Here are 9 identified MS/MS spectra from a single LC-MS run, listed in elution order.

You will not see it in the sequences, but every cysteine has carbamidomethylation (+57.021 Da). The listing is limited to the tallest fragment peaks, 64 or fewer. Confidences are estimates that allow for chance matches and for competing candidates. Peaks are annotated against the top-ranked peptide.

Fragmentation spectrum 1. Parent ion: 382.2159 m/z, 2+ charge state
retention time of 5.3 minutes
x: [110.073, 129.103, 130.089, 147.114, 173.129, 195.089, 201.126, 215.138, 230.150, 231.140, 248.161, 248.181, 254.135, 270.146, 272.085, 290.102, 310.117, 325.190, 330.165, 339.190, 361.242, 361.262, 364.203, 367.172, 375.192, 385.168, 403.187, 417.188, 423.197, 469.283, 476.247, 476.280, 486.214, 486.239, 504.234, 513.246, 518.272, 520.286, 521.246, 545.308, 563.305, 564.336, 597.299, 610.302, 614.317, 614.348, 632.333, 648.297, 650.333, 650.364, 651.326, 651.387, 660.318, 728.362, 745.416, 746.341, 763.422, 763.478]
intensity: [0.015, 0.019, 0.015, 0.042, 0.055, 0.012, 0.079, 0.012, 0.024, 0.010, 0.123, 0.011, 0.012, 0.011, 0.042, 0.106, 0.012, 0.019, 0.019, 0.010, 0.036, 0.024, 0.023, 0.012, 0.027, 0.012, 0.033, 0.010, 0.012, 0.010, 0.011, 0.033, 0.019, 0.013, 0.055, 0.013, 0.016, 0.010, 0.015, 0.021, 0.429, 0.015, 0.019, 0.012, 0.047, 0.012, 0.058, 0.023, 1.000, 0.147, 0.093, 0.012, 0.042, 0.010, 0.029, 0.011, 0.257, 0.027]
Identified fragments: 147.11 y1 +K | 248.16 y2 +T | 361.24 y3 +I | 476.28 y4 +D | 563.31 y5 +S | 650.33 y6 +S | 201.13 b2 +IS | 403.19 b4 +SD | 129.10 y1-18 | 130.09 y1-17 | 230.15 y2-18 | 231.14 y2-17 | 632.33 y6-18 | 270.15 b3-18 | 385.17 b4-18 | 173.13 a2 | 375.19 a4 | 763.42 parent | 215.14 int IT | 290.10 int SSD | 330.17 int DIT
Sequence: ISSDITK
Estimated confidence: 0.99
Molecular formula: C32H58N8O13
Cleavages seen: 6 of 6
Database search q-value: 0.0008

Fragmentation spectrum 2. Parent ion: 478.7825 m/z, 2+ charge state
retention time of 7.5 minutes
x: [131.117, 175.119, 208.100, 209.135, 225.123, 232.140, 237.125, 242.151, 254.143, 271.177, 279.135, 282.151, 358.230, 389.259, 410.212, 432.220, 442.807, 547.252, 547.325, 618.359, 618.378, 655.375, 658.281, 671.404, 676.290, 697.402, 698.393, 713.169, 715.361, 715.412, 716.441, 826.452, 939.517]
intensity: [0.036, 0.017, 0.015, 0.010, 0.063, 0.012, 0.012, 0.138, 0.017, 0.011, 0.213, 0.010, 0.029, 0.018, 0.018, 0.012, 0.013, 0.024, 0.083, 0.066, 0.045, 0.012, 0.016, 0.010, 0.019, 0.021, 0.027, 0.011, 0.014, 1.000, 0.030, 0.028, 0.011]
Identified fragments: 175.12 y1 +R | 547.33 y5 | 618.36 y6 +A | 715.41 y7 +P | 242.15 b2 +LQ | 271.18 y2-17 | 697.40 y7-18 | 698.39 y7-17 | 826.45 y8-17 | 225.12 b2-17
Sequence: LQPAGTTIR
Estimated confidence: 0.99
Molecular formula: C41H73N13O13
Cleavages seen: 4 of 8
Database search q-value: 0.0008

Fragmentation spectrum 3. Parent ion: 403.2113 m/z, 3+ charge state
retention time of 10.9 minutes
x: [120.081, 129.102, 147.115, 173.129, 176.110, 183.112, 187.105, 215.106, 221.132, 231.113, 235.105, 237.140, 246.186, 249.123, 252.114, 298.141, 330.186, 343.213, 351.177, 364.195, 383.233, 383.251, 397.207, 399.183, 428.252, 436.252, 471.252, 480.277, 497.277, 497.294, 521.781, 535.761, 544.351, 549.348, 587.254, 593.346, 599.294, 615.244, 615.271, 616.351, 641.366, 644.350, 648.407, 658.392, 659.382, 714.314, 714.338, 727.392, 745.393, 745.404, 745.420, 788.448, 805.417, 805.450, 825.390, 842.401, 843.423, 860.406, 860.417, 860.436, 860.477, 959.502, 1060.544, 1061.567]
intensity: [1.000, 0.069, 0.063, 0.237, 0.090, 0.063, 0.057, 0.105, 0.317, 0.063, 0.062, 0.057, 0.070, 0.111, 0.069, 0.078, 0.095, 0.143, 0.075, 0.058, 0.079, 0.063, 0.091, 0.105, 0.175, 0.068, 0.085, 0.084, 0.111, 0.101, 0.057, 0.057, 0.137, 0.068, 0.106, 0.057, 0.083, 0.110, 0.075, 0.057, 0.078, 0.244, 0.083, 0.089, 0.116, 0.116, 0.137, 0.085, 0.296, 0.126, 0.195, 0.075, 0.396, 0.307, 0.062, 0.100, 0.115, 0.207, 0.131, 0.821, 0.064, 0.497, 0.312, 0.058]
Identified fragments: 147.12 y1 +K | 246.19 y2 +V | 383.23 y3 +H | 497.28 y4 +N | 644.35 y5 +F | 745.40 y6 +T | 860.42 y7 +D | 959.50 y8 +V | 1060.54 y9 +T | 249.12 b2 +FT | 825.39 b7 | 129.10 y1-18 | 727.39 y6-18 | 364.20 y6-18^2+ | 842.40 y7-18 | 471.25 y8-18^2+ | 231.11 b2-18 | 330.19 b3-18 | 221.13 a2 | 397.21 parent-18^3+ | 351.18 int NHV | 120.08 Imm-F
Sequence: FTVDTFNHVK
Estimated confidence: 0.99
Molecular formula: C56H82N14O16
Cleavages seen: 9 of 9
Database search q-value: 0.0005

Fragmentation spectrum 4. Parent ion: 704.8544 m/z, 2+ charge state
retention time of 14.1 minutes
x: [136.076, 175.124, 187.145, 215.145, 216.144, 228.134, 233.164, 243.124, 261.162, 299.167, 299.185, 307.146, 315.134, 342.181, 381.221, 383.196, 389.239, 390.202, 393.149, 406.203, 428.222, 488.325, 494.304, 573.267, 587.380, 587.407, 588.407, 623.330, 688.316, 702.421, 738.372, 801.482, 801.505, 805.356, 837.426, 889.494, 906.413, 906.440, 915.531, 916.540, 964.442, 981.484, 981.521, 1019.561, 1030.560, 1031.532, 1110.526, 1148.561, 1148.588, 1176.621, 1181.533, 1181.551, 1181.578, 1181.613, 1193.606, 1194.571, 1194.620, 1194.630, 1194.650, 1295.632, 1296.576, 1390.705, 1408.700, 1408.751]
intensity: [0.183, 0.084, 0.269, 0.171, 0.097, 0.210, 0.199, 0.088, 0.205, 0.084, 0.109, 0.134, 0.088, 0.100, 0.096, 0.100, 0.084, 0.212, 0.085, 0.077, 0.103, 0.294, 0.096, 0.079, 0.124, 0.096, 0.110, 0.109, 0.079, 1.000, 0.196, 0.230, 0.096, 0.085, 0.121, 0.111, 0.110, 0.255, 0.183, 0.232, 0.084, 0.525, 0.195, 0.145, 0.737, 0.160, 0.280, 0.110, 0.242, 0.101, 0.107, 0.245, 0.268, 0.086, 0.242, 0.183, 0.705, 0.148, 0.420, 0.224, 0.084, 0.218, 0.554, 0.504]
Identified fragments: 494.30 y4 | 623.33 y5 +E | 738.37 y6 +D | 837.43 y7 +V | 981.48 y9 +GS | 1110.53 y10 +E | 1181.58 y11 +A | 1295.63 y12 +N | 228.13 b2 +IN | 299.17 b3 +A | 428.22 b4 +E | 906.44 y8-18 | 1408.70 parent
Sequence: INAEGSVDEIFSK
Estimated confidence: 0.99
Molecular formula: C61H97N15O23
Cleavages seen: 8 of 12
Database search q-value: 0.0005

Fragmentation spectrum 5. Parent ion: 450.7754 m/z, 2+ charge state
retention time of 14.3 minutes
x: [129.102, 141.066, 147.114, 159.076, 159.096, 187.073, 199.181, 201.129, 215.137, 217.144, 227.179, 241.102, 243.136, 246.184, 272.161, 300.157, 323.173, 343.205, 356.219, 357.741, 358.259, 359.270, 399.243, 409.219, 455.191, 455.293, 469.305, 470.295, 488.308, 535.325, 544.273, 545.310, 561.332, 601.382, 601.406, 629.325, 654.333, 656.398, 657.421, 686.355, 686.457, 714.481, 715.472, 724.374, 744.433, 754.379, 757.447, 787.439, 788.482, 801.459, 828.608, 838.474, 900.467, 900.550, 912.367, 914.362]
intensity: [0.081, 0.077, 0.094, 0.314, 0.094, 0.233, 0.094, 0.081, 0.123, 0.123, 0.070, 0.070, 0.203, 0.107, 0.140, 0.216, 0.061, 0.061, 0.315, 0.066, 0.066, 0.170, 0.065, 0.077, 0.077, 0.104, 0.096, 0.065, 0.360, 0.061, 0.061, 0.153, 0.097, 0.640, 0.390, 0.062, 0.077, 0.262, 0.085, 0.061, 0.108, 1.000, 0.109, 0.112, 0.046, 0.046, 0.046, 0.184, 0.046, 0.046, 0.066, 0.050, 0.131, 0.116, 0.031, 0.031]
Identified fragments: 147.11 y1 +K | 246.18 y2 +V | 359.27 y3 +I | 488.31 y4 +E | 601.38 y5 +L | 714.48 y6 +L | 357.74 y6^2+ | 187.07 b2 +DA | 300.16 b3 +L | 129.10 y1-18 | 470.30 y4-18 | 159.08 a2 | 272.16 a3 | 900.55 parent | 243.14 int LE | 356.22 int LLE | 469.31 int LLEI
Sequence: DALLEIVK
Estimated confidence: 0.99
Molecular formula: C41H73N9O13
Cleavages seen: 6 of 7
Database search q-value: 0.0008

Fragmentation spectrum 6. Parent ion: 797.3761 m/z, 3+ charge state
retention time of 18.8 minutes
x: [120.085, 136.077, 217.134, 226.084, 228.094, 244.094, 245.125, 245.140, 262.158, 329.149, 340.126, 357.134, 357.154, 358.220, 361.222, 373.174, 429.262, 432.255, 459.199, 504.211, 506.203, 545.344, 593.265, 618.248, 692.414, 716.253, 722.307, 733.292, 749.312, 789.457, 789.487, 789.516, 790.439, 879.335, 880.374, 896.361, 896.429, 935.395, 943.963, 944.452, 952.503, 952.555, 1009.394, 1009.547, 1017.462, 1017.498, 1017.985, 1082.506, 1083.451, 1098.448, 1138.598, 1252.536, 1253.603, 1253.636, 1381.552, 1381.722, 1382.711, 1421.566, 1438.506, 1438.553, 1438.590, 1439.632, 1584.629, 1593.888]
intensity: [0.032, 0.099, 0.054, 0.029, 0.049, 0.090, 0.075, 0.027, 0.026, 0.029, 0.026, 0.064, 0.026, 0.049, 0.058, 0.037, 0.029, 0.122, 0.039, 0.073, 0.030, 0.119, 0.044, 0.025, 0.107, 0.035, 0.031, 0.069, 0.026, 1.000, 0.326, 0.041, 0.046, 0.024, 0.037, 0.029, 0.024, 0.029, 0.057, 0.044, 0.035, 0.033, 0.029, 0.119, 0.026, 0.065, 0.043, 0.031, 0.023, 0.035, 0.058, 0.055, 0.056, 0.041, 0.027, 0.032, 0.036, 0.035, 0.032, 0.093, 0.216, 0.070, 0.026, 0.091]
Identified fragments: 361.22 y3 +VSR | 432.26 y4 +A | 545.34 y5 +L | 692.41 y6 +F | 789.46 y7 +P | 1009.55 y9 +GY | 1138.60 y10 +E | 1253.60 y11 +D | 1381.72 y12 +K | 943.96 y16^2+ | 1017.50 y17^2+ +F | 228.09 b2 +[+42.0106]-AN | 357.13 b3 +E | 504.21 b4 +F | 618.25 b5 +N | 733.29 b6 +D | 1009.39 b8 +FE | 1252.54 b10 +KD | 1381.55 b11 +E | 1438.59 b12 +G | 245.13 y2-17 | 716.25 b6-17 | 1421.57 b12-17 | 1584.63 b13-17 | 329.15 a3 | 226.08 int NE-18 | 244.09 int NE | 373.17 int EKD | 136.08 Imm-Y
Sequence: [+42.0106]-ANEFNDFEKDEGYPFLAVSR
Estimated confidence: 0.99
Molecular formula: C108H152N26O36
Cleavages seen: 15 of 19
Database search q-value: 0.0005

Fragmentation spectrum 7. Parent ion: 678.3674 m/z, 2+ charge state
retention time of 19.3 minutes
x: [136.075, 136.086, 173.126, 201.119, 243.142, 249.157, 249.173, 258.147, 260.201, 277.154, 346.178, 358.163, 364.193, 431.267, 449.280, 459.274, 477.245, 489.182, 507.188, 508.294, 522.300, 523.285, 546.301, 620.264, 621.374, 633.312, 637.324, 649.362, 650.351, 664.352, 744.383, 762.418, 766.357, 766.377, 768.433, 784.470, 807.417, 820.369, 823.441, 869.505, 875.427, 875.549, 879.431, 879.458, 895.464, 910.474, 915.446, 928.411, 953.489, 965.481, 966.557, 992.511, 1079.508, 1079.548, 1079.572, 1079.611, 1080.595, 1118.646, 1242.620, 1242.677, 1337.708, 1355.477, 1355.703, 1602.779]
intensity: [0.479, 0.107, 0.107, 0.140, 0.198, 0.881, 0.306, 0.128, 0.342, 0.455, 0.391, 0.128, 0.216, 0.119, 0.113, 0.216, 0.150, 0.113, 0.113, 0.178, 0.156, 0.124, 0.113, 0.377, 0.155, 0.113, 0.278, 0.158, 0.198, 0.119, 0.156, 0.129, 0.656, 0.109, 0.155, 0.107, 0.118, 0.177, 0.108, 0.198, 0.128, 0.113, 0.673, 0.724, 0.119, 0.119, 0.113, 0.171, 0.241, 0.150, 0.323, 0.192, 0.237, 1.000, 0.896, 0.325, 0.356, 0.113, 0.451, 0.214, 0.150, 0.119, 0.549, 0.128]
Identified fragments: 260.20 y2 +IK | 522.30 y4 +FD | 637.32 y5 +D | 766.36 y6 +E | 879.46 y7 +L | 992.51 y8 +I | 1079.57 y9 +S | 1242.62 y10 +Y | 277.15 b2 +IY | 364.19 b3 +S | 346.18 b3-18 | 249.16 a2 | 358.16 int LED | 136.08 Imm-Y
Sequence: IYSILEDFDIK
Estimated confidence: 0.99
Molecular formula: C64H98N12O20
Cleavages seen: 8 of 10
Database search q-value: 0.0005

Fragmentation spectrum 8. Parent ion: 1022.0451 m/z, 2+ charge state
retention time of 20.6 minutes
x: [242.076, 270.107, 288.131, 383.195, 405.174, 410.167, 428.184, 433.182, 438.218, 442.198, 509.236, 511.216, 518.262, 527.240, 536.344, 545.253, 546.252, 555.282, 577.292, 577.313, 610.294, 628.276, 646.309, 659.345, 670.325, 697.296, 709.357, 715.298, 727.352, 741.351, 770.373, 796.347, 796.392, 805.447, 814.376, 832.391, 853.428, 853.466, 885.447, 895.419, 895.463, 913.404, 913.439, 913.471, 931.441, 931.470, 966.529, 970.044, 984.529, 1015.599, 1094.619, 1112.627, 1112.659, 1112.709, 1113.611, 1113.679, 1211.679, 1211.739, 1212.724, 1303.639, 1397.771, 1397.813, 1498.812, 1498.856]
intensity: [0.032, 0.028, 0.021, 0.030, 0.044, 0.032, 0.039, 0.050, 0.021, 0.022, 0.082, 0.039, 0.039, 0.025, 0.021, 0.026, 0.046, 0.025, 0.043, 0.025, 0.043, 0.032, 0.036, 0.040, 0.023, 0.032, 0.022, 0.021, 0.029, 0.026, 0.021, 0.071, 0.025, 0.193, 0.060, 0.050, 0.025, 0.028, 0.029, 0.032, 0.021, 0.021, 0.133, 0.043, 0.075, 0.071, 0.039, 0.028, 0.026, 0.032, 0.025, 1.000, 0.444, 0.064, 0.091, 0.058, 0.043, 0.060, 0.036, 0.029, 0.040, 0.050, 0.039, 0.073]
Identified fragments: 536.34 y4 | 805.45 y7 +PGD | 1015.60 y9 +PI | 1112.63 y10 +P | 1211.68 y11 +V | 1397.77 y12 +W | 1498.81 y13 +T | 545.25 b6 | 646.31 b7 +T | 832.39 b8 +W | 931.44 b9 +V | 1094.62 y10-18 | 242.08 b3-18 | 428.18 b5-18 | 527.24 b6-18 | 814.38 b8-18 | 913.44 b9-18 | 270.11 int PGD | 288.13 int TW | 546.25 int PGDYI | 577.29 int PPIPGD
Sequence: DGSVSVTWVPPIPGDYILK
Estimated confidence: 0.90
Molecular formula: C96H147N21O28
Cleavages seen: 7 of 18
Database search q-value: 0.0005

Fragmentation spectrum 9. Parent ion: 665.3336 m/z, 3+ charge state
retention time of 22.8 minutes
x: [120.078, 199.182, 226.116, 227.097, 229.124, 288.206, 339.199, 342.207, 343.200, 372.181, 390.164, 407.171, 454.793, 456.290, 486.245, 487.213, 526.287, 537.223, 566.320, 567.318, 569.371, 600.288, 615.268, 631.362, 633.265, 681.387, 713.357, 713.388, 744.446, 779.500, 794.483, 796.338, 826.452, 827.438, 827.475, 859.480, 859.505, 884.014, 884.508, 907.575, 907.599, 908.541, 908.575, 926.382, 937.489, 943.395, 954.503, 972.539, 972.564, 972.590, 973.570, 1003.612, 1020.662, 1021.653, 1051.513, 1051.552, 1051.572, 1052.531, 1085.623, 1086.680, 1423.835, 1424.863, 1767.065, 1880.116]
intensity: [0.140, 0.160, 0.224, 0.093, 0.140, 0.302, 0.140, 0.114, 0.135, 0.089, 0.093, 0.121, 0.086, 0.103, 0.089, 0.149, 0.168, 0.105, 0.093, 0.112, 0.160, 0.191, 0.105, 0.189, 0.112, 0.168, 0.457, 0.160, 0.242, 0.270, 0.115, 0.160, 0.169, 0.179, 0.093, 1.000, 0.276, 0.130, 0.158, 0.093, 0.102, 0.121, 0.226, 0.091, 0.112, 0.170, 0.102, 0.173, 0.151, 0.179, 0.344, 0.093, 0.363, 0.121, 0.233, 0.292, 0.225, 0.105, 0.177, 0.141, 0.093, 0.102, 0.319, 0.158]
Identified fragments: 288.21 y2 +LR | 713.36 y5 +FYD | 826.45 y6 +I | 954.50 y7 +Q | 1051.55 y8 +P | 526.29 y8^2+ | 407.17 b3 +QMF | 633.27 b5 +PE | 796.34 b6 +Y | 943.40 b7 +F | 937.49 y7-17 | 615.27 b5-18 | 926.38 b7-17 | 339.20 int PQI | 390.16 int PEY | 120.08 Imm-F
Sequence: QMFPEYFPQIFYDLR
Estimated confidence: 0.90
Molecular formula: C97H132N20O24S
Cleavages seen: 8 of 14
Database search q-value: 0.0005

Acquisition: The sample was obtained from Strongyloides stercoralis. Sample conditions: material: infective third-stage larvae (iL3); time: 3 days agar plate culture; extract: RapiGest SF in TEAB lysate, tryptic digest. Digestion protease: trypsin. The mass spectrometer was TripleTOF 5600.